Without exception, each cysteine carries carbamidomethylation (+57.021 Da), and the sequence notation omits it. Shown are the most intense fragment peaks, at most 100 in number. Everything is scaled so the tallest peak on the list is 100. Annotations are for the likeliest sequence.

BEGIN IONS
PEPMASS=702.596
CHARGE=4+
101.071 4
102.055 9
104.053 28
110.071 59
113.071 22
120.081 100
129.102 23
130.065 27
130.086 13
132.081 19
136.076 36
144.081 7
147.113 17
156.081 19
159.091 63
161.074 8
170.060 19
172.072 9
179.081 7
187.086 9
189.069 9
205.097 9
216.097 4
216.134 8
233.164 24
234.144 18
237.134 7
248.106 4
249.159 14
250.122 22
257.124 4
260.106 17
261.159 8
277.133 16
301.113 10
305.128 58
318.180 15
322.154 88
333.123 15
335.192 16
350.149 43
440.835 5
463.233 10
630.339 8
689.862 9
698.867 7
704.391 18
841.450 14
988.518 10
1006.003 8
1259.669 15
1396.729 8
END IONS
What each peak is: 147.113 -> y1 +K, 234.144 -> y2 +S, 335.192 -> y3 +T, 704.391 -> y7, 841.450 -> y8 +H, 988.518 -> y9 +F, 1259.669 -> y12 +SAL, 630.339 -> y12 2+, 1396.729 -> y13 +H, 698.867 -> y13 2+, 350.149 -> b2 +WY, 463.233 -> b3 +L, 129.102 -> y1-H2O, 130.086 -> y1-NH3, 216.134 -> y2-H2O, 689.862 -> y13-H2O 2+, 322.154 -> a2, 161.074 -> int. GM-CO, 172.072 -> int. GN, 189.069 -> int. GM, 205.097 -> int. FG, 233.164 -> int. LF-CO, 237.134 -> int. VH, 257.124 -> int. GQA, 261.159 -> int. LF, 301.113 -> int. GNE, 318.180 -> int. LFG, 101.071 -> immonium Q, 102.055 -> immonium E, 104.053 -> immonium M, 110.071 -> immonium H, 120.081 -> immonium F, 136.076 -> immonium Y, 159.091 -> immonium W
Sequence: WYLFGMGNEVDVHSALFHGQALTSK (probable)
Chemical formula: C129H187N33O36S; Calculated mass: 2806.3537 Da; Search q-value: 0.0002; Organism: Rattus norvegicus; Residues whose order the peaks leave open: W1-Y2, F4-V12, S14-L16, G19-L22

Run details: Source species: Rattus norvegicus. Conditions of this sample: method: nanoLC-MS/MS, data-dependent acquisition, label-free. Digestion enzyme: trypsin.